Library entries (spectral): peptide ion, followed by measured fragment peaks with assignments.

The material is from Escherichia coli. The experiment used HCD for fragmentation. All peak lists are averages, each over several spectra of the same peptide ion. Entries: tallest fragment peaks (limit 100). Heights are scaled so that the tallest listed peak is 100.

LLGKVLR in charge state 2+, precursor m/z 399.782
56.0503  2 / 63.5908  1 /
63.5989  1 / 69.0706  2 /
70.0658  16 / 72.0814  9 [V immonium] /
74.0607  7 / 84.0450  2 /
84.0813  11 [K-NH3 immonium] / 86.0969  100 [L/I immonium] /
87.0558  1 / 88.0398  1 /
101.0713  1 / 102.0553  1 /
104.0532  3 / 110.0715  2 /
112.0871  1 [R-NH3 immonium] / 115.0868  1 /
120.0809  6 / 129.0659  2 /
129.1022  9 / 130.0863  3 /
136.0756  1 / 141.1021  5 /
143.0814  2 / 143.1178  1 /
147.1126  7 / 158.0921  2 [y1-NH3] /
168.0765  1 / 169.0969  6 /
169.1336  2 / 175.1187  12 [y1] /
186.1234  8 [internal GK] / 187.1437  8 /
197.1282  10 / 199.1802  32 [a2] /
200.1389  2 / 215.1387  2 /
218.1496  6 / 226.1185  1 /
227.1750  7 [b2] / 228.1339  1 /
249.6730  2 [y4-NH3^2] / 251.1209  3 /
255.1447  3 / 255.6730  2 /
272.1713  4 / 282.1808  2 /
286.6971  10 [y5^2] / 288.2027  5 [y2] /
289.1856  5 / 299.1716  1 /
304.1613  1 / 320.7288  3 /
326.1707  3 / 335.6974  3 /
343.2391  15 [y6^2] / 359.2032  4 /
360.2239  16 / 371.2400  1 /
377.2702  4 / 387.2708  13 [y3] /
390.7231  3 / 393.2490  3 /
403.2294  4 / 458.2718  4 /
473.3079  4 / 500.2824  3 /
502.2979  4 / 519.2883  3 /
527.3659  2 / 528.2780  2 /
572.3129  18 / 572.3884  26 [y5] /
574.3500  4 / 670.3876  2 /
685.4746  8 [y6]
Assignment confidence: secure

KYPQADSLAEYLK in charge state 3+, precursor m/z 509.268
110.0723  22 / 115.0876  8 /
116.0717  9 / 120.0818  31 /
129.1033  100 [y1-H2O] / 130.0662  25 /
130.0873  24 [y1-NH3] / 136.0767  44 [Y immonium] /
142.1238  4 / 143.1189  6 /
147.1139  37 [y1] / 148.0615  4 /
155.0825  7 / 155.1189  4 /
156.0780  4 / 157.0978  4 /
157.1346  11 / 158.0935  4 /
159.0928  5 / 169.1348  6 /
170.0615  8 / 171.1141  7 /
173.0937  10 / 173.1297  30 /
175.1208  22 / 183.1141  5 /
183.1505  7 / 185.1298  10 /
185.1662  11 / 187.0725  8 /
187.1453  9 / 197.1300  7 /
198.1256  4 / 199.1816  4 /
200.1407  12 / 201.0884  21 /
201.1241  13 / 211.1455  4 /
213.1615  4 / 215.1407  11 /
216.0994  10 / 217.0831  4 /
217.1370  4 / 226.1201  33 /
228.1361  8 / 242.1879  4 [y2-H2O] /
244.1312  7 / 246.1576  7 /
247.1458  5 / 249.1613  7 /
259.1434  7 [b4^2] / 260.1987  23 [y2] /
292.1674  14 [b2] / 293.1149  5 /
297.1574  12 [internal PQA] / 314.1756  5 [internal LAE] /
338.1841  4 / 342.2146  5 /
359.2421  11 / 364.1524  24 [internal AEY] /
395.1586  5 / 406.2494  11 /
412.1841  22 [internal PQAD] / 423.2636  22 [y3] /
429.2290  4 / 458.3121  18 /
481.2082  5 / 498.2328  6 /
499.2166  9 [internal PQADS] / 517.2814  14 [b4] /
534.2958  5 [y4-H2O] / 548.2848  6 /
552.3075  19 [y4] / 558.2932  5 /
561.3080  5 / 566.2961  6 /
570.3392  4 / 571.2878  5 [b5-NH3] /
587.3555  21 / 588.3201  7 [b5] /
605.3442  7 / 623.3444  67 [y5] /
629.3283  7 / 658.3927  28 /
661.3675  12 / 703.3446  8 [b6] /
732.3920  7 / 736.4301  12 [y6] /
758.3730  21 / 762.3899  4 [a7] /
771.4828  7 / 772.3712  12 [b7-H2O] /
773.3617  6 [b7-H2O isotope] / 790.3799  10 [b7] /
805.4580  8 [y7-H2O] / 823.4626  15 [y7] /
849.4360  6 / 871.4592  6 /
906.4572  12 / 938.4888  6 [y8]
Assignment confidence: secure

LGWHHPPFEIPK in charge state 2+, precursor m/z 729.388
101.0712  6 / 101.1076  3 [K immonium] /
102.0552  4 [E immonium] / 110.0715  35 [H immonium] /
120.0809  14 [F immonium] / 129.1023  36 [y1-H2O] /
130.0863  11 [y1-NH3] / 136.0756  16 /
147.1127  30 [y1] / 159.0916  19 [W immonium] /
171.1126  5 [b2] / 175.1189  13 /
178.1338  4 / 183.1493  4 [internal IP-CO] /
201.1232  5 / 209.1282  3 /
211.1439  3 [internal IP] / 226.1548  22 [y2-H2O] /
244.1655  100 [y2] / 247.1301  4 [internal HH-CO] /
258.0991  4 / 263.1502  4 /
275.1248  8 [internal HH] / 324.1453  3 [internal WH] /
357.2492  6 [y3] / 374.1709  5 [internal PFE] /
449.2287  6 / 466.2567  14 [a4] /
471.2235  26 [internal PPFE] / 494.2508  16 [b4] /
551.2665  14 [b9^2] / 556.3127  15 /
585.3100  9 / 586.2905  4 /
603.3144  31 [a5] / 631.3096  44 [b5] /
721.3678  6 / 827.4657  43 [y7] /
946.5131  3 [y8-H2O] / 964.5248  10 [y8] /
1101.5262  21 [b9] / 1186.6167  8 [a10] /
1214.6082  19 [b10]
Assignment confidence: secure